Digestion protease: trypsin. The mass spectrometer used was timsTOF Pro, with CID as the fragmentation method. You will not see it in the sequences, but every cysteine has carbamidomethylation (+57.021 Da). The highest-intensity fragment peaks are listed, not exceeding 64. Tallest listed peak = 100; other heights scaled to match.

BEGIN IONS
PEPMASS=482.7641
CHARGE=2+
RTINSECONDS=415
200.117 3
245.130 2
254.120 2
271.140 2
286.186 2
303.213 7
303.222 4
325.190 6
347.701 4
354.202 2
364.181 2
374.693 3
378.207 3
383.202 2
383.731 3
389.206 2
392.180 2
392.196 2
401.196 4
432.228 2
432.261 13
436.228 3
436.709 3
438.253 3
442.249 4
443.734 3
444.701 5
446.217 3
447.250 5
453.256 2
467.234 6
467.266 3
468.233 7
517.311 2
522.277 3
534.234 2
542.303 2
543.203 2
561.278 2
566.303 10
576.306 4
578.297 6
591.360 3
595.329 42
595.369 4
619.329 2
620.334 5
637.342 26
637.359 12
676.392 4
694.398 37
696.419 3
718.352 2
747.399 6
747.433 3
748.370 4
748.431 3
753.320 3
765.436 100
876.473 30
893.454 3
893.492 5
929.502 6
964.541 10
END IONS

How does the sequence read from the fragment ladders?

Precursor m/z = 482.7641, charge = 2+, neutral mass = 963.514 Da.

y ions in order from the C-terminus, measured from water plus a proton (19.018):
y2 303.213: +284.195 = a gap that could be K + R
y3 432.261: +129.048 = E
y4 595.329: +163.068 = Y
y5 694.398: +99.069 = V
y6 765.436: +71.038 = A
y7 893.492: +128.056 = Q
What remains between the final y ion and the whole peptide (MH+)? 71.03 = A

From these steps alone: AQAVYE<gap 284.195>.

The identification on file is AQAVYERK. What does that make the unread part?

RK accounts for the 284.195 gap (calc. 284.196).
The peptide's calculated mass is 963.514 Da.

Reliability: 0.99
Labelled peaks:
303.213	y2
432.261	y3
595.329	y4
694.398	y5
347.701	y5^2
765.436	y6
893.492	y7
447.250	y7^2
271.140	b3
286.186	y2-17
578.297	y4-17
676.392	y5-18
747.433	y6-18
876.473	y7-17
438.253	y7-18^2
254.120	b3-17
401.196	b7-17^2